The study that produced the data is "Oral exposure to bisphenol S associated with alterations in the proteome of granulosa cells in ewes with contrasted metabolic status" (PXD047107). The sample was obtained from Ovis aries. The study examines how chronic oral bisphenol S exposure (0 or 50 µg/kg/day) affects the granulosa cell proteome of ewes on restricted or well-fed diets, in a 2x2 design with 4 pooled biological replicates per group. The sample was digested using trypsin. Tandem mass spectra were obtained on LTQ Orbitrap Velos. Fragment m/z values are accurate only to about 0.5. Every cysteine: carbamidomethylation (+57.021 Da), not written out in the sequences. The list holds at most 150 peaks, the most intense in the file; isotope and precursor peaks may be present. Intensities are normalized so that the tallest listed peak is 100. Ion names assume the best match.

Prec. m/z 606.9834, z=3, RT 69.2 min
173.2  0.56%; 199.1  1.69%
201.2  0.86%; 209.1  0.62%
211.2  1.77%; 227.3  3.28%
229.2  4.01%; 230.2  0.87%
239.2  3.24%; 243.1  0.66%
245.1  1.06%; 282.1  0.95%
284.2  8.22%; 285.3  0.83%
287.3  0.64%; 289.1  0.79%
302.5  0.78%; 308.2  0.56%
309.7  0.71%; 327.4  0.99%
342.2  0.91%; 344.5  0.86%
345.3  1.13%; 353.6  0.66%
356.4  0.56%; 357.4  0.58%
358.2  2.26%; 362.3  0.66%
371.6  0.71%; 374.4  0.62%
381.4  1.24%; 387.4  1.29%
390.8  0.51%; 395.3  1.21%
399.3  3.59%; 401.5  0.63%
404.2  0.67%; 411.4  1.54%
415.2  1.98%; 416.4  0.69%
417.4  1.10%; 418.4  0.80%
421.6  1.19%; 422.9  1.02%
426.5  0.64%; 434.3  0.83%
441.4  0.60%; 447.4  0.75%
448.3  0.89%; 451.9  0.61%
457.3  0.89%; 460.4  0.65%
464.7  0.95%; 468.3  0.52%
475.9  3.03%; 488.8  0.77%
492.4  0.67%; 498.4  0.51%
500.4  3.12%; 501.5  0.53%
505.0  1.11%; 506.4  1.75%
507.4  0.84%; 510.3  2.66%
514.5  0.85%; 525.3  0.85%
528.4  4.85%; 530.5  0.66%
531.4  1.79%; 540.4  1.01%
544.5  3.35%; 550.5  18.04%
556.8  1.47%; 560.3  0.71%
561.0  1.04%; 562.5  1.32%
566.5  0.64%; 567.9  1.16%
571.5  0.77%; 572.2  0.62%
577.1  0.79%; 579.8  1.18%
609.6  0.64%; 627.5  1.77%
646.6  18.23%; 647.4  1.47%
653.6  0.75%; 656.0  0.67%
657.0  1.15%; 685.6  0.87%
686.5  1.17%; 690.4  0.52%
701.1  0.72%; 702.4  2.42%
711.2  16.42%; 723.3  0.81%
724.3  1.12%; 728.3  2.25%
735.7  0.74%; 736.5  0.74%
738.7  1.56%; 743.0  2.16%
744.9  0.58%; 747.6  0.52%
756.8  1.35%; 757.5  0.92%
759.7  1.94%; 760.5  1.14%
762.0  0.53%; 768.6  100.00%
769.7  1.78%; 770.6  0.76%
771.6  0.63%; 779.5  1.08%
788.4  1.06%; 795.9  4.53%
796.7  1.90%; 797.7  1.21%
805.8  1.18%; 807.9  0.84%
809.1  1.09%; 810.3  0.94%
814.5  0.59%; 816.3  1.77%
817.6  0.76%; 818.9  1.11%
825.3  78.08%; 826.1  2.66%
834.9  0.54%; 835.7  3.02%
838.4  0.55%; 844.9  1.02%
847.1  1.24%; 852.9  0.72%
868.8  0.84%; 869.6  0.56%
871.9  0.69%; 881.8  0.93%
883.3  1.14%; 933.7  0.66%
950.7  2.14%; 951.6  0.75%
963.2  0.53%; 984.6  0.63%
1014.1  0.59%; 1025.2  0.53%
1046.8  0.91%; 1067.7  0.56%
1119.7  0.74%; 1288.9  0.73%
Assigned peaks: 284.2 is b3, 399.3 is b4, 475.9 is y8(2+), 500.4 is a5, 510.3 is b5-H2O, 528.4 is b5, 550.5 is y14(3+), 646.6 is y11(2+), 711.2 is y12(2+), 768.6 is y13(2+), 825.3 is y14(2+), 835.7 is y7, 950.7 is y8, 951.6 is y8 M+1
Top hit: GLIDEVNQDFTGRINK
Posterior probability: 99%
Molecular formula: C78H127N23O27
Precursor error: +0.7 ppm
Matched intensity: 64%
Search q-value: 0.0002
Precursor neutral mass: 1817.928 Da
Residues the ladder does not order: G1-L2, V6-Q8, F10-K16